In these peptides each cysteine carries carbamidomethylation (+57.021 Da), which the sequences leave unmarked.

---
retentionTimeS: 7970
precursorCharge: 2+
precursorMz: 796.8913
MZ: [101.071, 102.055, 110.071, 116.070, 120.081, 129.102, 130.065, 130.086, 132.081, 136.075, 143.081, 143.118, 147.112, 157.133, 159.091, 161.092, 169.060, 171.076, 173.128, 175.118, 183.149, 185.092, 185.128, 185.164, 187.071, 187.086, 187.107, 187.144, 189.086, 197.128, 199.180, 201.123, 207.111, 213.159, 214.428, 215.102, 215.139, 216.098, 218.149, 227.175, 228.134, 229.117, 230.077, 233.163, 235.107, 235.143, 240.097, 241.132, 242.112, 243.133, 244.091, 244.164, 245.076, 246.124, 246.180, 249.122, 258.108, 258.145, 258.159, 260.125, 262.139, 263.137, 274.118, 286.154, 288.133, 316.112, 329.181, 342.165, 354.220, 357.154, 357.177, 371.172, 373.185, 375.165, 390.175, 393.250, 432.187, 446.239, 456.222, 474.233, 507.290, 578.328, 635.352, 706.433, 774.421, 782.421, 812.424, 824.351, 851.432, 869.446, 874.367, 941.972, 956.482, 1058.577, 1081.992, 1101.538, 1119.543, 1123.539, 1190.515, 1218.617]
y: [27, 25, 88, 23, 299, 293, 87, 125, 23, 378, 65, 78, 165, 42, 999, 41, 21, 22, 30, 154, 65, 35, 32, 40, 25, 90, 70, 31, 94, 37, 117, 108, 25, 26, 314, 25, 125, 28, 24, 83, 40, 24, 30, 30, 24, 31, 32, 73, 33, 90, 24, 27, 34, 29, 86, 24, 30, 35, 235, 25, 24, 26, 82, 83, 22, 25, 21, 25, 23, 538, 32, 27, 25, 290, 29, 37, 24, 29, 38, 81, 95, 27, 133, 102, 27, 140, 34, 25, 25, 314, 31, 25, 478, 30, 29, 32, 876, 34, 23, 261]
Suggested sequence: TSWVYSSFGANFVK (prob. 99%)
Explained intensity: 68% | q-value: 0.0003 | Stretches of unproven order: T1-S2
Peak assignments:
147.112: y(1)+ +K
246.180: y(2)+ +V
393.250: y(3)+ +F
507.290: y(4)+ +N
578.328: y(5)+ +A
635.352: y(6)+ +G
782.421: y(7)+ +F
869.446: y(8)+ +S
956.482: y(9)+ +S
1119.543: y(10)+ +Y
1218.617: y(11)+ +V
189.086: b(2)+ +TS
375.165: b(3)+ +W
474.233: b(4)+ +V
129.102: y(1)-H2O+
130.086: y(1)-NH3+
851.432: y(8)-H2O+
1101.538: y(10)-H2O+
171.076: b(2)-H2O+
357.154: b(3)-H2O+
456.222: b(4)-H2O+
161.092: a(2)+
446.239: a(4)+
207.111: internal SF-CO
235.107: internal SF
235.143: internal VY-CO
246.124: internal SW-CO
258.159: internal WV-CO
263.137: internal VY
274.118: internal SW
286.154: internal WV
373.185: internal SWV
390.175: internal FGAN
120.081: imm(F)
136.075: imm(Y)
159.091: imm(W)

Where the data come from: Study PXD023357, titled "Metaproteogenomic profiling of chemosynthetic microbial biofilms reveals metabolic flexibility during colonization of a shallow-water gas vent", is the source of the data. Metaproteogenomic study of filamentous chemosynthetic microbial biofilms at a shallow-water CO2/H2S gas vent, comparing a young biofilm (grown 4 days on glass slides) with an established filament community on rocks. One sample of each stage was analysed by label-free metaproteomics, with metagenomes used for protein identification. Experimental condition: organism: microbial mat metagenome (Epsilon- and Gammaproteobacteria); material: filamentous microbial biofilm; setting: shallow-water marine gas vent, about 3 m depth; extract: total protein, Laemmli buffer and urea, in-gel trypsin digest; method: label-free nanoLC-MS/MS, C18, Q Exactive HF, data-dependent acquisition. Protein cleavage by trypsin.